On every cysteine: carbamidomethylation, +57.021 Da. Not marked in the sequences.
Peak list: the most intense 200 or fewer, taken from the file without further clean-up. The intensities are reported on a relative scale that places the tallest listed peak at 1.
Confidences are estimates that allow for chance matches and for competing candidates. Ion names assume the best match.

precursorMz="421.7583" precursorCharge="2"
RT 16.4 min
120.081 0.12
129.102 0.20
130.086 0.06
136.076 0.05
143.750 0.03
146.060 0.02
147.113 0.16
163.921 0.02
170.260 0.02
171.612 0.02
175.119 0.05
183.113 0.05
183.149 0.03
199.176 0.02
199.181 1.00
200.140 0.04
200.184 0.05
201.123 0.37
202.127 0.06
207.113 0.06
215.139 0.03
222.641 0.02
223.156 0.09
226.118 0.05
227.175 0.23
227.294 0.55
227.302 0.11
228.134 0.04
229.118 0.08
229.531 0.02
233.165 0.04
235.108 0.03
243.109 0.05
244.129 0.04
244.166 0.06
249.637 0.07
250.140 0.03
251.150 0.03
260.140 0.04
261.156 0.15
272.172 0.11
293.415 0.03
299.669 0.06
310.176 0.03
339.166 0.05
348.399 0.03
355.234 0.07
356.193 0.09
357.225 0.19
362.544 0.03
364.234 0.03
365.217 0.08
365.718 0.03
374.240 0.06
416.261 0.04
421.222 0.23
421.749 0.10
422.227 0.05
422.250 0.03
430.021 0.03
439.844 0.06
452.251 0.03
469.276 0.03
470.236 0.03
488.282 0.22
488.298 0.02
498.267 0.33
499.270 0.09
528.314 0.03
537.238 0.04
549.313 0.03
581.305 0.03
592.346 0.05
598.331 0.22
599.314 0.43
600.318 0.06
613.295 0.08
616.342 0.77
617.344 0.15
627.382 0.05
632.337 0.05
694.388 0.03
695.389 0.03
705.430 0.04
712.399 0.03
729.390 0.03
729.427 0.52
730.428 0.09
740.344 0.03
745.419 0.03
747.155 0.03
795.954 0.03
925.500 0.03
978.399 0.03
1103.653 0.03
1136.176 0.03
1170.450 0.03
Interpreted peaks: y1-H2O = 129.10; y1-NH3 = 130.09; y1 = 147.11; a2 = 199.18; internal-NL-CO = 200.14; a2 isotope = 200.18; b2 = 227.18; internal-NL = 228.13; internal-QN = 243.11; y2-NH3 = 244.13; y2 = 261.16; b3 = 355.23; internal-LQN = 356.19; y6 2+ = 365.22; y6 2+ isotope = 365.72; y3 = 374.24; b4-NH3 = 452.25; b4 = 469.28; internal-QNLN = 470.24; y4 = 488.28; y5-NH3 = 599.31; y5-NH3 isotope = 600.32; y5 = 616.34; y5 isotope = 617.34; y6-NH3 = 712.40; y6 = 729.43; y6 isotope = 730.43
Ranked matches:
1) LLQNLNK, 99%
Formula: C37H67N11O11 | Monoisotopic mass: 841.5022 Da | Explained intensity: 50% | Backbone bonds with an ion: 6 of 6 | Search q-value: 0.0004 | Protein: Cadherin-13 (CDH13, P55290) | Residues: 646-652 | Observed mass: 841.502 Da | Cleavage: one end was not made by the enzyme | Residues the ladder does not order: none

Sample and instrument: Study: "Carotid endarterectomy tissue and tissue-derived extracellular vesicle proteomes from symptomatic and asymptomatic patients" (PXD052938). In terms of species, the sample is from Homo sapiens. Protease for the digest: trypsin. Precursors were fragmented using HCD; instrument: Orbitrap Exploris 480.